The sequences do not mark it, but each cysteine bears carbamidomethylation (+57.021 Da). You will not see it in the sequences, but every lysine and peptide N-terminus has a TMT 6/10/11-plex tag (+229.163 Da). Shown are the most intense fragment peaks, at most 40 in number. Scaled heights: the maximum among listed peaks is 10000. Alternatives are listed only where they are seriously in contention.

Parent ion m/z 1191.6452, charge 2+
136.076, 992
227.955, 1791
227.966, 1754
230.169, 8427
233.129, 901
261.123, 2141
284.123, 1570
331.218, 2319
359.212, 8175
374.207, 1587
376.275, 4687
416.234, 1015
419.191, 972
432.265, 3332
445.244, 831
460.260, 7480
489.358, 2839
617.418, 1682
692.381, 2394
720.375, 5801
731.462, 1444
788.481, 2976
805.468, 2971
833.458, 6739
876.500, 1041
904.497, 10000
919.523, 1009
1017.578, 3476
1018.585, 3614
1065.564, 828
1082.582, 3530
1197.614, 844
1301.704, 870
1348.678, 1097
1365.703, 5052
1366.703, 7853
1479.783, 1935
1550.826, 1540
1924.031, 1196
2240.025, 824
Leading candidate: ETPYLALPADYMGNQLK, 99%
Mods: only the fixed ones | Calculated monoisotopic mass: 2381.2707 Da | Error: +2.2 ppm | Explained intensity: 90% | Bond coverage: 14 of 16 | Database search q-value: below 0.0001 | From protein: Terribly reduced optic lobes, isoform BD (trol, A0ACD4DAU3) | Residues whose order the peaks leave open: P3-Y4, P8-A9
Fragment ions: 136.076: Imm-Y; 230.169: tag ion; 233.129: internal-PY-28; 261.123: internal-PY; 284.123: internal-PAD; 331.218: a1; 359.212: b1; 374.207: internal-PYL; 376.275: y1; 432.265: a2; 445.244: internal-PYLA; 460.260: b2; 489.358: y2; 617.418: y3; 692.381: a4; 720.375: b4; 731.462: y4; 788.481: y5; 805.468: a5; 833.458: b5; 876.500: a6; 904.497: b6; 919.523: y6; 1017.578: b7; 1018.585: b7 M+1; 1065.564: y7-17; 1082.582: y7; 1197.614: y8; 1348.678: y10-17; 1365.703: y10; 1366.703: y10 M+1

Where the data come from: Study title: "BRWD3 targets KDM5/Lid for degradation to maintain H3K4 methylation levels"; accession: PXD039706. Organism(s): Drosophila melanogaster. Conditions of this sample: material: embryos; time: 18-24 h after egg laying; extract: anti-HA immunoprecipitation; mixed conditions: BRWD3-HA IP and Oregon-R control IP, 3 replicates each. Digested with trypsin. Instrument and fragmentation method: Orbitrap Fusion, HCD.